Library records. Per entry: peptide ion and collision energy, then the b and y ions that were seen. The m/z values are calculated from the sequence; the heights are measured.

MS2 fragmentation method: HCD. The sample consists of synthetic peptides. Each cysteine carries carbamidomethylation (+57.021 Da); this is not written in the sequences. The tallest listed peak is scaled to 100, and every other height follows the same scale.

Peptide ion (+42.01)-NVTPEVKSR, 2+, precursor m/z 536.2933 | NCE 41
175.119 15 y1
256.129 38 b2
262.151 8 y2
309.682 1 y5^2
357.177 4 b3
358.208 30 y6^2
390.246 12 y3
408.732 4 y7^2
489.314 34 y4
618.357 20 y5
715.410 100 y6
816.457 17 y7
915.526 4 y8

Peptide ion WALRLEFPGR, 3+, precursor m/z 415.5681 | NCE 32
165.100 3 y3^2
175.119 12 y1
232.140 2 y2
329.193 16 y3
437.748 3 y7^2
476.262 11 y4
494.290 21 y8^2
529.809 100 y9^2
605.304 6 y5
718.388 9 y6
769.436 2 b6

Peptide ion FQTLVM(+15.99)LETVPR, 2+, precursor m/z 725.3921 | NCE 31
175.119 12 y1
272.172 67 y2
276.134 100 b2
371.240 16 y3
377.182 50 b3
472.288 27 y4
480.763 9 y8^2
490.266 10 b4
601.330 35 y5
714.414 46 y6
861.450 84 y7
960.518 71 y8
1073.602 45 y9
1174.650 87 y10